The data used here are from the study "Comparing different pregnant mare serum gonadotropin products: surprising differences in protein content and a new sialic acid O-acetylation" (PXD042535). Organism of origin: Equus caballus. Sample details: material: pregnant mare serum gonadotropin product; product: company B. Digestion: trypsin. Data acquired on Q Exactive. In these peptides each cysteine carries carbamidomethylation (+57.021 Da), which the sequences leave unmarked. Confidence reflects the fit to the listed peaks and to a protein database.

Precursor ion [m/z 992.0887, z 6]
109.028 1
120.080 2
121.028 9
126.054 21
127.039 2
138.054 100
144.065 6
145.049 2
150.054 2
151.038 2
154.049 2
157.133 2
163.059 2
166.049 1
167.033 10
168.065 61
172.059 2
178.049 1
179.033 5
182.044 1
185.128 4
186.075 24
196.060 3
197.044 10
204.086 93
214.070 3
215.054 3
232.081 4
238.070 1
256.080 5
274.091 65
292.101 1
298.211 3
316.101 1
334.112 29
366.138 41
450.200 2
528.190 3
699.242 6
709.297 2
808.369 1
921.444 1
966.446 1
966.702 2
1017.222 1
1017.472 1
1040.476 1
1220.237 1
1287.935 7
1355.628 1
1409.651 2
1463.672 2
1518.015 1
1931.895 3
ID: IALFFCADKANVTEEQMREFHEAIVCVGMDK with an N-glycan of about 2288 Da, composition not settled, taking the precursor as the M+1 isotope peak
How sure: 90%
Annotation: 450.200: y4, 709.297: y6 +CV, 808.369: y7 +V, 921.444: y8 +I, 185.128: b2 +IA, 298.211: b3 +L, 1931.895: y16-H2O, 966.446: y16-H2O++, 1409.651: y24-H2O++, 157.133: a2, 138.054: HexNAc fragment oxonium, 144.065: HexNAc fragment oxonium, 168.065: HexNAc-2H2O oxonium, 186.075: HexNAc-H2O oxonium, 204.086: HexNAc oxonium, 274.091: NeuAc-H2O oxonium, 292.101: NeuAc oxonium, 366.138: HexHexNAc oxonium, 528.190: Hex2HexNAc oxonium, 1220.237: Y0+++, 1287.935: Y1+++, 1355.628: Y2+++, 120.080: imm(F)